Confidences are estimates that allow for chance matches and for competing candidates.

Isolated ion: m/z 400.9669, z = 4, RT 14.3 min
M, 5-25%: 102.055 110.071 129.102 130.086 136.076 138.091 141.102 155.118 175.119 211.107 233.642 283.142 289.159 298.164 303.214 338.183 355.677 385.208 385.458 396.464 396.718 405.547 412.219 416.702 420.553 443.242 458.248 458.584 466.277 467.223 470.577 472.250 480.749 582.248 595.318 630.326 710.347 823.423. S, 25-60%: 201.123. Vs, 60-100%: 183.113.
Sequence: EVLNK(cam)HIDEYRK
Confidence: moderate, 70%
Runners-up: other - very low, 30%
Marked peaks: y2 (303.214); y3 (466.277); y3(2+) (233.642); y4 (595.318); y4(2+) (298.164); y5 (710.347); y5(2+) (355.677); y6 (823.423); y6(2+) (412.219); y7(2+) (480.749); y9(2+) (630.326); y9(3+) (420.553); y10(3+) (458.248); y1-18 (129.102); y1-17 (130.086); y4-18(2+) (289.159); b2-18 (211.107); a1 (102.055); a2 (201.123); precursor-18(4+) (396.464); Imm-H (110.071); Imm-Y (136.076); y10(3+) 13C (458.584)

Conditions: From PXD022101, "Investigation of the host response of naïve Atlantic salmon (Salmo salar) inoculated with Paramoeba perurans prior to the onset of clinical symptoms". The sample was taken from Salmo salar. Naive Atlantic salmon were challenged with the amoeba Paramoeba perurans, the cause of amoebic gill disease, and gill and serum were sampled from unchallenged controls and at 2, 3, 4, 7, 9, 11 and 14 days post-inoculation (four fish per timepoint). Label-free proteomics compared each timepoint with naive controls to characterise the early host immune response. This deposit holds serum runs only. Experimental condition: material: blood serum. enzyme=trypsin. The peptide ions were fragmented by HCD; the mass spectrometer was Q Exactive.